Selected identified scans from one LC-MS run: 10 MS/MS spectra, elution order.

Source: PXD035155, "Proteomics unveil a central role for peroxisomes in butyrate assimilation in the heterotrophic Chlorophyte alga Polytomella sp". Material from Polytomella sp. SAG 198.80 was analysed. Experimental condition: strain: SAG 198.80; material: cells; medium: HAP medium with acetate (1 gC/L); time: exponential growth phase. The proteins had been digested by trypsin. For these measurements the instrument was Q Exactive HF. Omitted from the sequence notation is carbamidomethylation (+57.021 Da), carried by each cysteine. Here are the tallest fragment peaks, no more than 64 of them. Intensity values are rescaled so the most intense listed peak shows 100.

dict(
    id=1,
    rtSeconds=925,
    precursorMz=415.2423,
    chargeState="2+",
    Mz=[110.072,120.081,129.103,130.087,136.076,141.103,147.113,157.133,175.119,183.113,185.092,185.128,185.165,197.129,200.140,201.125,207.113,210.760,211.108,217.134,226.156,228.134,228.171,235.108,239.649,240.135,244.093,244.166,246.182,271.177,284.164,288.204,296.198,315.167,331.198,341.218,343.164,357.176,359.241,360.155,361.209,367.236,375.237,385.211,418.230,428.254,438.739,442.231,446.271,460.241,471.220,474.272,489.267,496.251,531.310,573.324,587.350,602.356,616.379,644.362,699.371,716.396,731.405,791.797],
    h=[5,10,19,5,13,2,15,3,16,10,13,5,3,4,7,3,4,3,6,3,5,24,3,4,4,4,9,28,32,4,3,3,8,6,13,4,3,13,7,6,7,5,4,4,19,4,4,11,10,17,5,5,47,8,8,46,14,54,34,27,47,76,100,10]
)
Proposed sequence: LNLAGDVK, probability 0.99
Precursor mass error: -0.6 ppm
Peak labels:
y1-H2O 129.103
y1-NH3 130.087
y1 147.113
a2 200.140
b2-NH3 211.108
b2 228.134
y2-H2O 228.171
internal AGD 244.093
y2 246.182
b3 341.218
internal AGDV 343.164
internal LAGD 357.176
y3 361.209
y4 418.230
y5 489.267
y6 602.356
y7-NH3 699.371
y7 716.396

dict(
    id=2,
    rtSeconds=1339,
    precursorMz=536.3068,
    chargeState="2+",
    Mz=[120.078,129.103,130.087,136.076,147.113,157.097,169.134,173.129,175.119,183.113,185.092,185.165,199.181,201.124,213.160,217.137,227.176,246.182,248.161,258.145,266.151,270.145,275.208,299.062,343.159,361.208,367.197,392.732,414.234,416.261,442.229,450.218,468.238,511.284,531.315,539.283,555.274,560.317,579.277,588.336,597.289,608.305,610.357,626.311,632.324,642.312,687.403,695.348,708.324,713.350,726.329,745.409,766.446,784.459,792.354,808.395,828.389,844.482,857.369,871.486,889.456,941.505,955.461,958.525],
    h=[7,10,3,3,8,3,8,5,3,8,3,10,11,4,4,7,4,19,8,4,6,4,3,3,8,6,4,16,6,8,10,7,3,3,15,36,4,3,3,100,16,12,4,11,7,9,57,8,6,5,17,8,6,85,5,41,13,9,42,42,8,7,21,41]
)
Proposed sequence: LSSPVGGLDVK, probability 0.99
Precursor mass error: +1.7 ppm
Peak labels:
y1-H2O 129.103
y1-NH3 130.087
y1 147.113
internal VG 157.097
a2 173.129
b2-H2O 183.113
internal SP 185.092
b2 201.124
y2 246.182
b3-H2O 270.145
internal GGLD 343.159
y3 361.208
b4-H2O 367.197
y8++ 392.732
y5 531.315
internal PVGGLD 539.283
y6 588.336
y7 687.403
y8-H2O 766.446
y8 784.459
y9 871.486
y10-NH3 941.505
y10 958.525

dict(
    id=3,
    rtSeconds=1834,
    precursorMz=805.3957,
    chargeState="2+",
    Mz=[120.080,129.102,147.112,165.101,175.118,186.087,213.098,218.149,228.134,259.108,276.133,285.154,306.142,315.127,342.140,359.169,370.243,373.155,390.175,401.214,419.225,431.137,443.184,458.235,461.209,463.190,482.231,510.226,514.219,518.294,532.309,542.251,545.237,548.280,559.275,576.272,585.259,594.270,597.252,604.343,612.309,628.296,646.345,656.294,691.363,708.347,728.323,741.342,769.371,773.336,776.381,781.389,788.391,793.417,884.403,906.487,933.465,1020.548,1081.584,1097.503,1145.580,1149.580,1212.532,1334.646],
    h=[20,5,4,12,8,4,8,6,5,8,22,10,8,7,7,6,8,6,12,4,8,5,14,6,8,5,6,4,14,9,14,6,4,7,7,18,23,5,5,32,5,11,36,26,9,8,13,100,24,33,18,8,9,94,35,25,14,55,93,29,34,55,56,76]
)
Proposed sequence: FQNAENIFNSNIAK, probability 0.99
Precursor mass error: -7.9 ppm
Peak labels:
imm F 120.080
y1-H2O 129.102
y1 147.112
y2 218.149
b2-NH3 259.108
b2 276.133
internal NAE 315.127
b3-NH3 373.155
b3 390.175
internal QNAE 443.184
b4 461.209
internal FNSN 463.190
y5 532.309
y6 646.345
y7-NH3 776.381
y7 793.417
y8 906.487
y9 1020.548
y10 1149.580
y12 1334.646

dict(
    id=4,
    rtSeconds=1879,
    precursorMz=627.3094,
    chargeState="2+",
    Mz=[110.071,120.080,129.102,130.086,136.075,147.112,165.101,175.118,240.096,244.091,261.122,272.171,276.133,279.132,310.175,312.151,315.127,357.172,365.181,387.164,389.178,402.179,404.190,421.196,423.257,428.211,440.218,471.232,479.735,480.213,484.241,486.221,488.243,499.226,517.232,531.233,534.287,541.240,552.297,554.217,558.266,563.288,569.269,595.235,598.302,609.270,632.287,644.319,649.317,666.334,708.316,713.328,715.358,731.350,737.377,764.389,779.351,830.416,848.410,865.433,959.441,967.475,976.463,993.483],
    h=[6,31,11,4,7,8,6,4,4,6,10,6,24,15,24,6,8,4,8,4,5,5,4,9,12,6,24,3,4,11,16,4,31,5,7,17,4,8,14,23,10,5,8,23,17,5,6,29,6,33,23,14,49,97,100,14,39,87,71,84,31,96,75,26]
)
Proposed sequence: (ac)-AFQQANELYK, probability 0.99
Precursor mass error: -3.6 ppm
Peak labels:
imm F 120.080
y1-H2O 129.102
y1-NH3 130.086
imm Y 136.075
y1 147.112
internal NE 244.091
b2 261.122
internal FQ 276.133
y2 310.175
internal ANE 315.127
internal NEL 357.172
b3 389.178
internal FQQ 404.190
y3 423.257
internal ANEL 428.211
y8-H2O++ 488.243
b4-H2O 499.226
b4 517.232
y4-H2O 534.287
y4 552.297
y5-NH3 649.317
y5 666.334
y6 737.377
y7-NH3 848.410
y7 865.433
y8-NH3 976.463
y8 993.483

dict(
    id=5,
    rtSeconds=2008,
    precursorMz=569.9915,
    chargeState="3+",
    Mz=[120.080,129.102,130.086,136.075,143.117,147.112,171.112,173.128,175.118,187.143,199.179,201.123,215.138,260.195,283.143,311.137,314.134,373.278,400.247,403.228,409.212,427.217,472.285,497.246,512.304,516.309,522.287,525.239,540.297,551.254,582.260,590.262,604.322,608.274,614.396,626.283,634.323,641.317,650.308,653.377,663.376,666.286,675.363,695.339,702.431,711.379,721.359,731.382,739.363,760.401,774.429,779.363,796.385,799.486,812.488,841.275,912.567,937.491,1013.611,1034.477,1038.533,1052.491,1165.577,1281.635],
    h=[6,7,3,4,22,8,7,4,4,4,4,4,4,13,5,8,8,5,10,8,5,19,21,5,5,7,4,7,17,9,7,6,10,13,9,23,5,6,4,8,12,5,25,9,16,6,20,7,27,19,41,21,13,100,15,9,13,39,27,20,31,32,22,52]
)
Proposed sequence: GLSSVNHTIPSELLLK, probability 0.99
Precursor mass error: -2.3 ppm
Peak labels:
y1-H2O 129.102
y1-NH3 130.086
a2 143.117
y1 147.112
b2 171.112
y3++ 187.143
y2 260.195
internal PSE 314.134
y3 373.278
y7++ 400.247
internal IPSE 427.217
internal PSELL 540.297
internal PSELLL 653.377
b7 695.339
y6 702.431
b8-NH3 779.363
b8 796.385
y7 799.486
y8 912.567
y9 1013.611
Another precursor seems to contribute: VTLLGDATYVAEEAKK [z=3] - b2 201.123, y5 604.322, y6 675.363, y7 774.429, y8 937.491, y9 1038.533

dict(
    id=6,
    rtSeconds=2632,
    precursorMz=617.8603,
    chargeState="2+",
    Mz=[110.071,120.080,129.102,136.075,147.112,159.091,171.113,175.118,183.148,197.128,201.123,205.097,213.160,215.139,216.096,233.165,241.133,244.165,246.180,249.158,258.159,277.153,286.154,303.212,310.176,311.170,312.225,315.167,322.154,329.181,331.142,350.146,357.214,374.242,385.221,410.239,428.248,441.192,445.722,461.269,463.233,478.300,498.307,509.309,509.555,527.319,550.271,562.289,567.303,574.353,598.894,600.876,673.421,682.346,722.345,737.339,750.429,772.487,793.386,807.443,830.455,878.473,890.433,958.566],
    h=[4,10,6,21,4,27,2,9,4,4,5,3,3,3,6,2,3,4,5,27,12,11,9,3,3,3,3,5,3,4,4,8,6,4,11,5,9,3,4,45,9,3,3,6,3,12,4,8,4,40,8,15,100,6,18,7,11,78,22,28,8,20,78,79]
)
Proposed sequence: LYWVVISQVK, probability 0.99
Precursor mass error: -4.9 ppm
Peak labels:
y1-H2O 129.102
imm Y 136.075
y1 147.112
imm W 159.091
internal IS 201.123
internal VI 213.160
internal SQ 216.096
y2 246.180
a2 249.158
internal WV-CO 258.159
b2 277.153
internal WV 286.154
internal ISQ-H2O 311.170
internal VVI 312.225
internal SQV 315.167
internal YW-CO 322.154
internal ISQ 329.181
internal YW 350.146
y3-NH3 357.214
y3 374.242
internal WVV 385.221
internal VISQ 428.248
y4 461.269
b3 463.233
internal WVVI 498.307
y5 574.353
y6 673.421
y7 772.487
y8 958.566

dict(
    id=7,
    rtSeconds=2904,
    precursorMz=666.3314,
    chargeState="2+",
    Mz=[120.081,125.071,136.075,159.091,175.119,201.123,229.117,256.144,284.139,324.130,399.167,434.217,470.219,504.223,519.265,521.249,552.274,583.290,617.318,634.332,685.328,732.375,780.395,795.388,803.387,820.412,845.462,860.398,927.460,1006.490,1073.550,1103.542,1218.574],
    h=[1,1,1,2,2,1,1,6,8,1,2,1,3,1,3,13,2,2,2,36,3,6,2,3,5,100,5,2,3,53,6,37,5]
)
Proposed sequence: IDPWWLSQMR, probability 0.99
Precursor mass error: -0.7 ppm
Peak labels:
imm W 159.091
y1 175.119
a2 201.123
b2 229.117
internal PW-CO 256.144
internal PW 284.139
internal DPW 399.167
y3 434.217
internal PWW 470.219
y4-NH3 504.223
y4 521.249
y8++ 552.274
y5 634.332
y6-NH3 803.387
y6 820.412
y7 1006.490
y8 1103.542
y9 1218.574

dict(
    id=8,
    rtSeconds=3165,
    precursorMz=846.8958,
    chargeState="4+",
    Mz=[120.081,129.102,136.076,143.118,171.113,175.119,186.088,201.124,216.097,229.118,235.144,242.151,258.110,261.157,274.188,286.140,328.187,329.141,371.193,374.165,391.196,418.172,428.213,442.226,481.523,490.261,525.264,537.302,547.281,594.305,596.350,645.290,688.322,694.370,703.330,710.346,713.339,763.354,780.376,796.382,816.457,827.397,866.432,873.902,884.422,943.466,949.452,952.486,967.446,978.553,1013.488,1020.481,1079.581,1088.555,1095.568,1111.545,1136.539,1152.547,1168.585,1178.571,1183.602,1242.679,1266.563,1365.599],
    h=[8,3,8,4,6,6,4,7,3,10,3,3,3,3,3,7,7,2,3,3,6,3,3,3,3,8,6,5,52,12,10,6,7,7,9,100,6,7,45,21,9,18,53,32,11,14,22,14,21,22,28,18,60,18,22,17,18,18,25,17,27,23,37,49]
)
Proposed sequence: VAAEGLADSFM(ox)TFNTNYHDTGLFGVYGVTDR, probability 0.90
Precursor mass error: +4.0 ppm
Peak labels:
imm F 120.081
imm Y 136.076
a2 143.118
b2 171.113
y1 175.119
b3 242.151
internal AEG 258.110
b4 371.193
y3-NH3 374.165
y3 391.196
b5 428.213
y4 490.261
y5 547.281
y6 710.346
b9-H2O 796.382
y8 866.432
b10-H2O 943.466
y17-NH3++ 949.452
y9 1013.488
y11 1183.602

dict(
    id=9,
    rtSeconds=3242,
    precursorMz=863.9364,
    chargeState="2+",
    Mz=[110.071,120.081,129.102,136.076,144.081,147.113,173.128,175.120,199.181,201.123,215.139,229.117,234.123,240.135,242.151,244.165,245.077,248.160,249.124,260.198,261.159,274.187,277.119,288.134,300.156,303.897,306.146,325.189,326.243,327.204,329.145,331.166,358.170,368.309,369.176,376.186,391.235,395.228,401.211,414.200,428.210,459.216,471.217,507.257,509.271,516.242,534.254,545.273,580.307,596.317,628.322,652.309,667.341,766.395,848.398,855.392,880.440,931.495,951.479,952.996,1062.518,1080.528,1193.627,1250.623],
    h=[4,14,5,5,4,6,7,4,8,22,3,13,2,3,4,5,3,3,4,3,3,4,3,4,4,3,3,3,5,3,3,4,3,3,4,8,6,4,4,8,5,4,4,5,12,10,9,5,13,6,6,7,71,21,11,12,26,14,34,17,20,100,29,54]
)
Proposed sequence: DLFTGIEANVSANFTK, probability 0.99
Precursor mass error: +0.5 ppm
Peak labels:
imm F 120.081
y1-H2O 129.102
y1 147.113
a2 201.123
b2 229.117
y2 248.160
internal FT 249.124
internal LF 261.159
internal FTG-H2O 288.134
internal GIE 300.156
internal FTG 306.146
b3-H2O 358.170
b3 376.186
y3 395.228
internal EANV 414.200
internal IEAN 428.210
y4 509.271
b5-H2O 516.242
b5 534.254
y5 580.307
y6 667.341
y8 880.440
y9 951.479
y10-H2O 1062.518
y10 1080.528
y12 1250.623

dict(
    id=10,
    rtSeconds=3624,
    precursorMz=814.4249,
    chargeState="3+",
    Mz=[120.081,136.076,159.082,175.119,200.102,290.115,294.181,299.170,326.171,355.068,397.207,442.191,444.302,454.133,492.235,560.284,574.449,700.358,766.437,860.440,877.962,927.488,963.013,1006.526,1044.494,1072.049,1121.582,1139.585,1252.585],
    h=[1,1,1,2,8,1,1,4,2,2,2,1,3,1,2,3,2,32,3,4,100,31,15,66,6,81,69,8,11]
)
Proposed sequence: AQVMSAVPEVAIALNAMGEDLRR, probability 0.90
Precursor mass error: -1.5 ppm
Peak labels:
y1 175.119
b2 200.102
internal MSA 290.115
b3 299.170
internal VPE 326.171
internal AVPE 397.207
y3 444.302
y16++ 877.962
y17++ 927.488
y18++ 963.013
y19++ 1006.526
y9-NH3 1044.494
y20++ 1072.049
y21++ 1121.582